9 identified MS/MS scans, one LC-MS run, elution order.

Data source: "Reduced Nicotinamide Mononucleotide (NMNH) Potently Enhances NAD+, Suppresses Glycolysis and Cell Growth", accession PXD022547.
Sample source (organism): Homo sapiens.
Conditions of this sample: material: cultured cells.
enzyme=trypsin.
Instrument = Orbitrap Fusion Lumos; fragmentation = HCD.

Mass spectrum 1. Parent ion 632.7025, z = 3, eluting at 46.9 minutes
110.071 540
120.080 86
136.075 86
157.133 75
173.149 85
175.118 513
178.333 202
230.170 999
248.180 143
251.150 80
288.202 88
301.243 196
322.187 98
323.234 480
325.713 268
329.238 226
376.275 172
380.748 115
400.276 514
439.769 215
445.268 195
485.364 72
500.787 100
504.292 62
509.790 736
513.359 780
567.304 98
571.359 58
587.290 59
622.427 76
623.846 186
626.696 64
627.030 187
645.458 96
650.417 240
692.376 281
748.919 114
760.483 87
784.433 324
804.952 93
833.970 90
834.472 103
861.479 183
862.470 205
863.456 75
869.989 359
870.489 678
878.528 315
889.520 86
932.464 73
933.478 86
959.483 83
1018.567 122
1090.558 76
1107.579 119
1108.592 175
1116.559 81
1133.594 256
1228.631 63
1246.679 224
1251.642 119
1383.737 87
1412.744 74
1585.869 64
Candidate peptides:
#1 [TMT6plex]-VALHLDEEDK[TMT6plex]LR | 99%
PTMs: a TMT 6/10/11-plex tag on the N-terminus and a TMT 6/10/11-plex tag on K10; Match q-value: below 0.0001; Neutral mass: 1895.086 Da
Annotation:
110.071 540 H immonium
120.080 86 unassigned
136.075 86 unassigned
157.133 75 unassigned
173.149 85 unassigned
175.118 513 y1
178.333 202 unassigned
230.170 999 cleaved tag
248.180 143 unassigned
251.150 80 LH internal
288.202 88 y2
301.243 196 a1
322.187 98 ALH internal
323.234 480 y3^2
325.713 268 b4^2
329.238 226 b1
376.275 172 unassigned
380.748 115 y4^2
400.276 514 b2
439.769 215 b6^2
445.268 195 y5^2
485.364 72 a3
500.787 100 y6-18^2
504.292 62 b7^2
509.790 736 y6^2
513.359 780 b3
567.304 98 y7^2
571.359 58 unassigned
587.290 59 unassigned
622.427 76 unassigned
623.846 186 y8^2
626.696 64 parent-18^3
627.030 187 parent-17^3
645.458 96 y3
650.417 240 b4
692.376 281 y9^2
748.919 114 y10^2
760.483 87 y4
784.433 324 y11^2
804.952 93 b10^2
833.970 90 unassigned
834.472 103 unassigned
861.479 183 unassigned
862.470 205 unassigned
863.456 75 unassigned
869.989 359 unassigned
870.489 678 unassigned
878.528 315 b6
889.520 86 y5
932.464 73 unassigned
933.478 86 unassigned
959.483 83 unassigned
1018.567 122 y6
1090.558 76 unassigned
1107.579 119 unassigned
1108.592 175 unassigned
1116.559 81 y7-17
1133.594 256 y7
1228.631 63 unassigned
1246.679 224 y8
1251.642 119 b9
1383.737 87 y9
1412.744 74 unassigned
1585.869 64 unassigned

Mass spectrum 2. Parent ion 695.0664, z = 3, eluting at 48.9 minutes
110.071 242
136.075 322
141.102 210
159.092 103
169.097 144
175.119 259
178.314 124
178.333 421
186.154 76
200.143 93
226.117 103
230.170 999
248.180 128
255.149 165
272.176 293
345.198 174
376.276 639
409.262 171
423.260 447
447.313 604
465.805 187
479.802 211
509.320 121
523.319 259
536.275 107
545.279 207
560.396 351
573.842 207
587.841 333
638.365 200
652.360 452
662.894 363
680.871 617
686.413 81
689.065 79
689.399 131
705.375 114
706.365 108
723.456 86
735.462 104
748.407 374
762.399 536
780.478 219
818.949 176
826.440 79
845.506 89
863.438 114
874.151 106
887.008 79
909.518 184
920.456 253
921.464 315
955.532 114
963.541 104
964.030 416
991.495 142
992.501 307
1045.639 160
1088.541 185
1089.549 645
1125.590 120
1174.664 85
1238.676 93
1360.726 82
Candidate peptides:
#1 [TMT6plex]-K[TMT6plex]EELSEEGYLAK[TMT6plex] | 99%
PTMs: a TMT 6/10/11-plex tag on the N-terminus, a TMT 6/10/11-plex tag on K1 and a TMT 6/10/11-plex tag on K12; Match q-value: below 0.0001; Neutral mass: 2082.177 Da
Annotation:
110.071 242 unassigned
136.075 322 Y immonium
141.102 210 unassigned
159.092 103 unassigned
169.097 144 unassigned
175.119 259 unassigned
178.314 124 unassigned
178.333 421 unassigned
186.154 76 unassigned
200.143 93 unassigned
226.117 103 unassigned
230.170 999 cleaved tag
248.180 128 unassigned
255.149 165 unassigned
272.176 293 unassigned
345.198 174 unassigned
376.276 639 y1
409.262 171 unassigned
423.260 447 b3^2
447.313 604 y2
465.805 187 unassigned
479.802 211 b4^2
509.320 121 unassigned
523.319 259 b5^2
536.275 107 unassigned
545.279 207 unassigned
560.396 351 y3
573.842 207 unassigned
587.841 333 b6^2
638.365 200 unassigned
652.360 452 b7^2
662.894 363 unassigned
680.871 617 b8^2
686.413 81 unassigned
689.065 79 parent-18^3
689.399 131 parent-17^3
705.375 114 unassigned
706.365 108 unassigned
723.456 86 y4
735.462 104 unassigned
748.407 374 unassigned
762.399 536 b9^2
780.478 219 y5
818.949 176 b10^2
826.440 79 unassigned
845.506 89 b3
863.438 114 unassigned
874.151 106 unassigned
887.008 79 unassigned
909.518 184 y6
920.456 253 unassigned
921.464 315 unassigned
955.532 114 unassigned
963.541 104 unassigned
964.030 416 unassigned
991.495 142 unassigned
992.501 307 unassigned
1045.639 160 b5
1088.541 185 unassigned
1089.549 645 unassigned
1125.590 120 y8
1174.664 85 b6
1238.676 93 y9
1360.726 82 b8

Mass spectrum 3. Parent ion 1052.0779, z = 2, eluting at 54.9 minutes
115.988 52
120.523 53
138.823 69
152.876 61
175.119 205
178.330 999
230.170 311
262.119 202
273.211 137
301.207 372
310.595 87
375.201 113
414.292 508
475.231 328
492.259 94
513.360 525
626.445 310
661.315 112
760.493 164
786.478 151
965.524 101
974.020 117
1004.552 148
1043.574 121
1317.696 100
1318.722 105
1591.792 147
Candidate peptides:
#1 [TMT6plex]-AIVIC[Carbamidomethyl]PTDEDLK[TMT6plex]DR | 99%
PTMs: a TMT 6/10/11-plex tag on the N-terminus, carbamidomethylation on C5 and a TMT 6/10/11-plex tag on K12; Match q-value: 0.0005; Neutral mass: 2102.141 Da
Annotation:
115.988 52 unassigned
120.523 53 unassigned
138.823 69 unassigned
152.876 61 unassigned
175.119 205 y1
178.330 999 unassigned
230.170 311 cleaved tag
262.119 202 unassigned
273.211 137 a1
301.207 372 b1
310.595 87 unassigned
375.201 113 unassigned
414.292 508 b2
475.231 328 unassigned
492.259 94 unassigned
513.360 525 b3
626.445 310 b4
661.315 112 unassigned
760.493 164 y4
786.478 151 b5
965.524 101 unassigned
974.020 117 unassigned
1004.552 148 y6
1043.574 121 parent-17^2
1317.696 100 y9
1318.722 105 unassigned
1591.792 147 unassigned

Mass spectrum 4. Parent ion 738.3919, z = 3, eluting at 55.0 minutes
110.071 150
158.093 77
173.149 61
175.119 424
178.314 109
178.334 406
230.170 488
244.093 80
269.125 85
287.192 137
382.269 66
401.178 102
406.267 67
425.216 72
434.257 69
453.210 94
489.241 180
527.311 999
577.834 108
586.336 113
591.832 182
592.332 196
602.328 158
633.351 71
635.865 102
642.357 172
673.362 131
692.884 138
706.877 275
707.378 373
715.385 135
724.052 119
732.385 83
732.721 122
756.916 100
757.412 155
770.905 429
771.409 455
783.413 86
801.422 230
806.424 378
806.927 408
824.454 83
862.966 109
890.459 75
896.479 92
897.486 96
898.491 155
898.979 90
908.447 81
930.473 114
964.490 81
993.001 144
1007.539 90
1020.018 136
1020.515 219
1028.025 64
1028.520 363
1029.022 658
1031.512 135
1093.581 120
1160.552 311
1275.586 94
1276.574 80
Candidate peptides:
#1 [TMT6plex]-GFK[TMT6plex]FDETEQALANER | 99%
PTMs: a TMT 6/10/11-plex tag on the N-terminus and a TMT 6/10/11-plex tag on K3; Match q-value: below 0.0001; Neutral mass: 2212.154 Da
Annotation:
110.071 150 unassigned
158.093 77 y1-17
173.149 61 unassigned
175.119 424 y1
178.314 109 unassigned
178.334 406 unassigned
230.170 488 cleaved tag
244.093 80 NE internal
269.125 85 unassigned
287.192 137 b1
382.269 66 unassigned
401.178 102 y3-17
406.267 67 a2
425.216 72 unassigned
434.257 69 b2
453.210 94 unassigned
489.241 180 y4
527.311 999 b5^2
577.834 108 unassigned
586.336 113 unassigned
591.832 182 b6^2
592.332 196 b6^2 13C
602.328 158 y5
633.351 71 b7-18^2
635.865 102 unassigned
642.357 172 b7^2
673.362 131 y6
692.884 138 unassigned
706.877 275 b8^2
707.378 373 b8^2 13C
715.385 135 unassigned
724.052 119 unassigned
732.385 83 parent-18^3
732.721 122 parent-17^3
756.916 100 unassigned
757.412 155 unassigned
770.905 429 b9^2
771.409 455 b9^2 13C
783.413 86 y7-18
801.422 230 y7
806.424 378 b10^2
806.927 408 b10^2 13C
824.454 83 unassigned
862.966 109 b11^2
890.459 75 y13^2
896.479 92 unassigned
897.486 96 unassigned
898.491 155 b12^2
898.979 90 unassigned
908.447 81 unassigned
930.473 114 y8
964.490 81 unassigned
993.001 144 unassigned
1007.539 90 unassigned
1020.018 136 b14^2
1020.515 219 b14^2 13C
1028.025 64 unassigned
1028.520 363 unassigned
1029.022 658 unassigned
1031.512 135 y9
1093.581 120 unassigned
1160.552 311 y10
1275.586 94 y11
1276.574 80 unassigned

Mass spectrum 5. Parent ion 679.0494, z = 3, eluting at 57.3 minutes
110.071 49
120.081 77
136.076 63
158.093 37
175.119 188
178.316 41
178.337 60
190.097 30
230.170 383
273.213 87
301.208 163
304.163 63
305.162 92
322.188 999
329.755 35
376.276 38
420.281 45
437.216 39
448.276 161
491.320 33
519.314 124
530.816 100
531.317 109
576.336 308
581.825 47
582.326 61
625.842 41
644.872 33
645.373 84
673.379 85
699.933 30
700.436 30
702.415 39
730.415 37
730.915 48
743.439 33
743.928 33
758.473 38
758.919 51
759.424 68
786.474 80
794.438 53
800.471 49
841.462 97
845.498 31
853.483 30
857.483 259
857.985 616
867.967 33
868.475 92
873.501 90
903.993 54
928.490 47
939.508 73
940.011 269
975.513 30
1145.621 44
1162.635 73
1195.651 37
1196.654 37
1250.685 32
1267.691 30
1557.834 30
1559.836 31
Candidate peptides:
#1 [TMT6plex]-AFAGPLSPAK[TMT6plex]AEDFR | 99%
PTMs: a TMT 6/10/11-plex tag on the N-terminus and a TMT 6/10/11-plex tag on K10; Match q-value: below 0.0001; Neutral mass: 2034.126 Da
Annotation:
110.071 49 unassigned
120.081 77 F immonium
136.076 63 unassigned
158.093 37 y1-17
175.119 188 y1
178.316 41 unassigned
178.337 60 unassigned
190.097 30 unassigned
230.170 383 cleaved tag
273.213 87 a1
301.208 163 b1
304.163 63 unassigned
305.162 92 y2-17
322.188 999 y2
329.755 35 unassigned
376.276 38 unassigned
420.281 45 a2
437.216 39 y3
448.276 161 b2
491.320 33 a3
519.314 124 b3
530.816 100 unassigned
531.317 109 unassigned
576.336 308 b4
581.825 47 y8^2
582.326 61 y8^2 13C
625.842 41 unassigned
644.872 33 unassigned
645.373 84 unassigned
673.379 85 b5
699.933 30 b10^2
700.436 30 b10^2 13C
702.415 39 unassigned
730.415 37 y11^2
730.915 48 y11^2 13C
743.439 33 unassigned
743.928 33 unassigned
758.473 38 a6
758.919 51 y12^2
759.424 68 y12^2 13C
786.474 80 b6
794.438 53 y13^2
800.471 49 unassigned
841.462 97 PAK[TMT6plex]AED internal
845.498 31 unassigned
853.483 30 unassigned
857.483 259 b13^2
857.985 616 unassigned
867.967 33 y14^2
868.475 92 unassigned
873.501 90 b7
903.993 54 unassigned
928.490 47 unassigned
939.508 73 unassigned
940.011 269 unassigned
975.513 30 unassigned
1145.621 44 y8-17
1162.635 73 y8
1195.651 37 unassigned
1196.654 37 unassigned
1250.685 32 unassigned
1267.691 30 unassigned
1557.834 30 unassigned
1559.836 31 unassigned

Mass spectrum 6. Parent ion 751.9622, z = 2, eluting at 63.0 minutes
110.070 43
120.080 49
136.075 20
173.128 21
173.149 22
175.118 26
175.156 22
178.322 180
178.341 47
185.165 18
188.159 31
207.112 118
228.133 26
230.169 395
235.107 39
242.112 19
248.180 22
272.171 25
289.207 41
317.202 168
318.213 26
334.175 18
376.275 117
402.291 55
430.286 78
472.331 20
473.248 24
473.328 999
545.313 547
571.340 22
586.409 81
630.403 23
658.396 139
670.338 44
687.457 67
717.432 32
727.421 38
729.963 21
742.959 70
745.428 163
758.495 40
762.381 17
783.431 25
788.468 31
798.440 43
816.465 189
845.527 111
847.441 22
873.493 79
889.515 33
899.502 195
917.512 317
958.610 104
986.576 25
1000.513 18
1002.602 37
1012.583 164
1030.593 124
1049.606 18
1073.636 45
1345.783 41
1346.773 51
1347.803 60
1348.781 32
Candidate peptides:
#1 [TMT6plex]-SIDISATIPK[TMT6plex] | 99%
PTMs: a TMT 6/10/11-plex tag on the N-terminus and a TMT 6/10/11-plex tag on K10; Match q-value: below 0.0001; Neutral mass: 1501.910 Da
Annotation:
110.070 43 unassigned
120.080 49 unassigned
136.075 20 unassigned
173.128 21 unassigned
173.149 22 unassigned
175.118 26 unassigned
175.156 22 unassigned
178.322 180 unassigned
178.341 47 unassigned
185.165 18 unassigned
188.159 31 unassigned
207.112 118 unassigned
228.133 26 unassigned
230.169 395 cleaved tag
235.107 39 unassigned
242.112 19 unassigned
248.180 22 unassigned
272.171 25 unassigned
289.207 41 a1
317.202 168 b1
318.213 26 unassigned
334.175 18 unassigned
376.275 117 y1
402.291 55 a2
430.286 78 b2
472.331 20 unassigned
473.248 24 unassigned
473.328 999 y2
545.313 547 b3
571.340 22 unassigned
586.409 81 y3
630.403 23 a4
658.396 139 b4
670.338 44 unassigned
687.457 67 y4
717.432 32 a5
727.421 38 b5-18
729.963 21 unassigned
742.959 70 parent-18^2
745.428 163 b5
758.495 40 y5
762.381 17 unassigned
783.431 25 unassigned
788.468 31 a6
798.440 43 unassigned
816.465 189 b6
845.527 111 y6
847.441 22 unassigned
873.493 79 unassigned
889.515 33 a7
899.502 195 b7-18
917.512 317 b7
958.610 104 y7
986.576 25 unassigned
1000.513 18 unassigned
1002.602 37 a8
1012.583 164 b8-18
1030.593 124 b8
1049.606 18 unassigned
1073.636 45 y8
1345.783 41 unassigned
1346.773 51 unassigned
1347.803 60 unassigned
1348.781 32 unassigned

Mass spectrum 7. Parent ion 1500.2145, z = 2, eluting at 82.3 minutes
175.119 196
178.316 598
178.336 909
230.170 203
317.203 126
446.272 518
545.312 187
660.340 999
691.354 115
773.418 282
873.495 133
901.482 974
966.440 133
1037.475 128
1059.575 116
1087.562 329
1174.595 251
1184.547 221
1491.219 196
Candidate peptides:
#1 [TMT6plex]-SVEDLQWSPTENTVFASC[Carbamidomethyl]SADASIR | 99%
PTMs: a TMT 6/10/11-plex tag on the N-terminus and carbamidomethylation on C18; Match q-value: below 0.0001; Neutral mass: 2998.414 Da
Annotation:
175.119 196 y1
178.316 598 unassigned
178.336 909 unassigned
230.170 203 cleaved tag
317.203 126 b1
446.272 518 y4
545.312 187 b3
660.340 999 b4
691.354 115 unassigned
773.418 282 b5
873.495 133 unassigned
901.482 974 b6
966.440 133 y9
1037.475 128 y10
1059.575 116 unassigned
1087.562 329 b7
1174.595 251 b8
1184.547 221 y11
1491.219 196 parent-18^2

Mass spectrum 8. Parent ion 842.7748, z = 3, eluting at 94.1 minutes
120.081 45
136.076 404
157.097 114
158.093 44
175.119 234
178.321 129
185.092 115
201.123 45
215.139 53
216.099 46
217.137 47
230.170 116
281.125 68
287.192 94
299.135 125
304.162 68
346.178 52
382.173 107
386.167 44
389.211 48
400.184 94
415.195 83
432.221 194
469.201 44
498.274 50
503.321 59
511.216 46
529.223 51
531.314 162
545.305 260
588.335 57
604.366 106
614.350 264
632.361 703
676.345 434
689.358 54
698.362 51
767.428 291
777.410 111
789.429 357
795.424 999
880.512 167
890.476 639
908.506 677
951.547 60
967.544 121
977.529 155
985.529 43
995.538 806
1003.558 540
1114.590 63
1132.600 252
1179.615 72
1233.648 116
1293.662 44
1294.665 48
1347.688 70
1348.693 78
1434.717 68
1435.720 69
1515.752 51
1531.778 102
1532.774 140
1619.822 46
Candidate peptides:
#1 [TMT6plex]-GPFTYISPSNTELTLMIQER | 99%
PTMs: a TMT 6/10/11-plex tag on the N-terminus; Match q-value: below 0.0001; Neutral mass: 2525.303 Da
Annotation:
120.081 45 F immonium
136.076 404 Y immonium
157.097 114 SP-28 internal
158.093 44 y1-17
175.119 234 y1
178.321 129 unassigned
185.092 115 SP internal
201.123 45 IS internal
215.139 53 LT internal
216.099 46 NT internal
217.137 47 unassigned
230.170 116 cleaved tag
281.125 68 PSN-18 internal
287.192 94 b1
299.135 125 PSN internal
304.162 68 y2
346.178 52 PFT internal
382.173 107 unassigned
386.167 44 SPSN internal
389.211 48 unassigned
400.184 94 PSNT internal
415.195 83 y3-17
432.221 194 y3
469.201 44 unassigned
498.274 50 unassigned
503.321 59 a3
511.216 46 unassigned
529.223 51 PSNTE internal
531.314 162 b3
545.305 260 y4
588.335 57 unassigned
604.366 106 a4
614.350 264 b4-18
632.361 703 b4
676.345 434 y5
689.358 54 unassigned
698.362 51 unassigned
767.428 291 a5
777.410 111 b5-18
789.429 357 y6
795.424 999 b5
880.512 167 a6
890.476 639 y7
908.506 677 b6
951.547 60 unassigned
967.544 121 a7
977.529 155 b7-18
985.529 43 unassigned
995.538 806 b7
1003.558 540 y8
1114.590 63 y9-18
1132.600 252 y9
1179.615 72 b9
1233.648 116 y10
1293.662 44 b10
1294.665 48 b10 13C
1347.688 70 y11
1348.693 78 y11 13C
1434.717 68 y12
1435.720 69 y12 13C
1515.752 51 unassigned
1531.778 102 y13
1532.774 140 y13 13C
1619.822 46 b13-17

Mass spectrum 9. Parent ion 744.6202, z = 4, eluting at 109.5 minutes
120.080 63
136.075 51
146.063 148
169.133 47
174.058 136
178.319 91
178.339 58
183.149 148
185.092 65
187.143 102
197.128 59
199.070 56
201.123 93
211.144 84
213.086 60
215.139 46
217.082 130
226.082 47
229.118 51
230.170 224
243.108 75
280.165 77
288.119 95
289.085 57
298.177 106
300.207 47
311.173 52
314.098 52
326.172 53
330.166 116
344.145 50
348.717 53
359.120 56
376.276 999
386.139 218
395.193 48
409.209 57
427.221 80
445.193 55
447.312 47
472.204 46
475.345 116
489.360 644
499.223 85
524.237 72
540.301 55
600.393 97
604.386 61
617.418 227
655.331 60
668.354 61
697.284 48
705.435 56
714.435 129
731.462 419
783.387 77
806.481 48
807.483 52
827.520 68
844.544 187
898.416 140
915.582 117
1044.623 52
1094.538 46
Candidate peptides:
#1 [Acetyl]-MDPLSELQDDLTLDDTSEALNQLK[TMT6plex] | 90%
PTMs: acetylation on the N-terminus and a TMT 6/10/11-plex tag on K24; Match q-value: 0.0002; Neutral mass: 2974.452 Da
Annotation:
120.080 63 unassigned
136.075 51 unassigned
146.063 148 a1
169.133 47 unassigned
174.058 136 b1
178.319 91 unassigned
178.339 58 unassigned
183.149 148 PL-28 internal
185.092 65 DP-28 internal
187.143 102 LT-28 internal
197.128 59 LT-18 internal
199.070 56 SE-18 internal
201.123 93 LS internal
211.144 84 PL internal
213.086 60 DP internal
215.139 46 LT internal
217.082 130 SE internal
226.082 47 unassigned
229.118 51 DL internal
230.170 224 cleaved tag
243.108 75 NQ internal
280.165 77 PLS-18 internal
288.119 95 SEA internal
289.085 57 b2
298.177 106 PLS internal
300.207 47 unassigned
311.173 52 unassigned
314.098 52 unassigned
326.172 53 DPL internal
330.166 116 LSE internal
344.145 50 DDL internal
348.717 53 unassigned
359.120 56 QDD internal
376.276 999 y1
386.139 218 b3
395.193 48 unassigned
409.209 57 unassigned
427.221 80 PLSE internal
445.193 55 DDLT internal
447.312 47 unassigned
472.204 46 LQDD internal
475.345 116 unassigned
489.360 644 y2
499.223 85 b4
524.237 72 unassigned
540.301 55 PLSEL internal
600.393 97 y3-17
604.386 61 unassigned
617.418 227 y3
655.331 60 unassigned
668.354 61 unassigned
697.284 48 b6-18
705.435 56 unassigned
714.435 129 y4-17
731.462 419 y4
783.387 77 unassigned
806.481 48 unassigned
807.483 52 unassigned
827.520 68 y5-17
844.544 187 y5
898.416 140 unassigned
915.582 117 y6
1044.623 52 y7
1094.538 46 unassigned